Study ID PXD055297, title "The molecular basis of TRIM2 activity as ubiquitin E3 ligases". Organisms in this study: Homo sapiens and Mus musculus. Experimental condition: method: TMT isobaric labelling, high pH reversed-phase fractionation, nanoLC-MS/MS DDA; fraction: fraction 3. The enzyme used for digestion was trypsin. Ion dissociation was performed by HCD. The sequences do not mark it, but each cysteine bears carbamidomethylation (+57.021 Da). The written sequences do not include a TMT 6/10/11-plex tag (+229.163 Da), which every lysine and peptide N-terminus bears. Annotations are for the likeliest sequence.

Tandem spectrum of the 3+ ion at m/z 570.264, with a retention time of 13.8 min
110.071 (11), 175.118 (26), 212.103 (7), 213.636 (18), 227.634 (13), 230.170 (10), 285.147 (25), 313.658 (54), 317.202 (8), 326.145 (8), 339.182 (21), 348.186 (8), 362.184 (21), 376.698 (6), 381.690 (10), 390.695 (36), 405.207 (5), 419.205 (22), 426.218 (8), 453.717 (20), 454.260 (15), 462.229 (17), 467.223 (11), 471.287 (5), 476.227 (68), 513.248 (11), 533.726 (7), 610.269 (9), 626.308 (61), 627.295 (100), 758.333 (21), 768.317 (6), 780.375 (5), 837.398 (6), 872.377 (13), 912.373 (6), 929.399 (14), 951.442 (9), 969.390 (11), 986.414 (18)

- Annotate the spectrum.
  y1 +R 175.118
y4 +GGH 426.218
y5 +S 513.248
y7 +GG 627.295
y8 +M 758.333
y9 +N 872.377
y10 +G 929.399
y11 +G 986.414
b1 +S 317.202
b2 +H 454.260
b2++ 227.634
b3++ +D 285.147
b4 +G 626.308
b4++ 313.658
b5++ +P 362.184
b6 +G 780.375
b6++ 390.695
b7 +G 837.398
b7++ 419.205
b8 +N 951.442
b8++ 476.227
y7-NH3 610.269
y10-NH3 912.373
y11-NH3 969.390
y12-NH3++ 533.726
b6-H2O++ 381.690
b8-H2O++ 467.223
GPG internal 212.103
PGGN internal 326.145
Imm-H 110.071
tag ion 230.170

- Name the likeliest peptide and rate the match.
  SHDGPGGNMGGSGGHR
Confidence in the match: 99%

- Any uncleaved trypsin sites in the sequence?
  Missed sites: 0.

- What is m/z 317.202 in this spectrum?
  The peak at m/z 317.202 comes from b1, that is, the first residue (S), charge 1+.